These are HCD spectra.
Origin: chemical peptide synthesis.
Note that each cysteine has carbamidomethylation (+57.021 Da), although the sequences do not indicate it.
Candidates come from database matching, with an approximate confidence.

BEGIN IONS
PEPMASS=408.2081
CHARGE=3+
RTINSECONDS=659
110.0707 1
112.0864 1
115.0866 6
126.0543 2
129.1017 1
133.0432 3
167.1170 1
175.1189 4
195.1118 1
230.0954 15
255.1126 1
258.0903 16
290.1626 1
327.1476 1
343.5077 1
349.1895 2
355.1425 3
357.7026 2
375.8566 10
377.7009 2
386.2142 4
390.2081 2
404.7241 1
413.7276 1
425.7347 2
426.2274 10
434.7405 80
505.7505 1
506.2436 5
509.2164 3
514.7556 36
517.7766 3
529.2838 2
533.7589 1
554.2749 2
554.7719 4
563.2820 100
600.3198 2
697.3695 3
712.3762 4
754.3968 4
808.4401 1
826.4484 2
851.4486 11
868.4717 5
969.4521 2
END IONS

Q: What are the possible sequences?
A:
1. PPCPGPARQSR (secure)

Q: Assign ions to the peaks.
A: 112.0864 immonium R-NH3, 133.0432 immonium C(cam), 167.1170 a2, 175.1189 y1, 195.1118 b2, 230.0954 int. PC-CO, 258.0903 int. PC, 290.1626 y8+++, 327.1476 a3, 343.5077 y9+++, 349.1895 y6-NH3++, 355.1425 b3, 357.7026 y6++, 375.8566 y10+++, 377.7009 y7-NH3++, 386.2142 y7++, 390.2081 y3, 425.7347 y8-H2O++, 426.2274 y8-NH3++, 434.7405 y8++, 505.7505 y9-H2O++, 506.2436 y9-NH3++, 509.2164 b5, 514.7556 y9++, 529.2838 y4-NH3, 554.2749 y10-H2O++, 554.7719 y10-NH3++, 563.2820 y10++, 600.3198 y5-NH3, 697.3695 y6-NH3, 754.3968 y7-NH3, 851.4486 y8-NH3, 868.4717 y8